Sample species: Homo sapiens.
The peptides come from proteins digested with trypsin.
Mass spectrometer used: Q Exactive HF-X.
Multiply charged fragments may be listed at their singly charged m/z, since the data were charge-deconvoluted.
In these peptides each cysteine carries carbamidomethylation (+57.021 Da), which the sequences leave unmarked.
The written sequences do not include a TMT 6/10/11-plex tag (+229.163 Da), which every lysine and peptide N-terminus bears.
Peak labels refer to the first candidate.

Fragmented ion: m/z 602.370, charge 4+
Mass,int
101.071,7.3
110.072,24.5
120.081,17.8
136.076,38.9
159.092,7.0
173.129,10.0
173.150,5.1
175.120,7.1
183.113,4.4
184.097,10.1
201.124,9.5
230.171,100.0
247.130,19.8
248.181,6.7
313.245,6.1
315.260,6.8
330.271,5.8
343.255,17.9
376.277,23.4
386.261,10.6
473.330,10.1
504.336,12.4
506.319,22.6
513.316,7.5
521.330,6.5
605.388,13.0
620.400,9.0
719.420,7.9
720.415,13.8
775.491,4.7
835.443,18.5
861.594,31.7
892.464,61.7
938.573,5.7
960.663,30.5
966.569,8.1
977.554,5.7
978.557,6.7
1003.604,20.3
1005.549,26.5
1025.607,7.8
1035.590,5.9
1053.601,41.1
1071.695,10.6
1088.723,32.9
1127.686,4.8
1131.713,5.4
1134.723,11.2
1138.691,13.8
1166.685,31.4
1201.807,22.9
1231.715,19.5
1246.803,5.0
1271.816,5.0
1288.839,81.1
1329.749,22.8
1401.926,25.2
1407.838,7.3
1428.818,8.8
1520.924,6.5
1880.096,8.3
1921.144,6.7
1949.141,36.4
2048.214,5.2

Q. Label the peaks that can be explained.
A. immonium Q at 101.07, immonium Y at 136.08, IS-CO internal at 173.13, IS-H2O internal at 183.11, IS internal at 201.12, cleaved tag at 230.17, a1 at 315.26, b1 at 343.26, y1 at 376.28, y2 at 504.34, b2 at 506.32, b3 at 605.39, b4 at 720.42, b5 at 835.44, y3 at 861.59, b6 at 892.46, y4 at 960.66, a7 at 977.55, a7 M+1 at 978.56, b7 at 1005.55, y5-NH3 at 1071.70, y5 at 1088.72, y6 at 1201.81, y7-NH3 at 1271.82, y7 at 1288.84, y8 at 1401.93

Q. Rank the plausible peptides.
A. IYVDDGLISLQVKQK (prob. 0.99)

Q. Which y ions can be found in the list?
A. y1, y2, y3, y4, y5, y6, y7 and y8.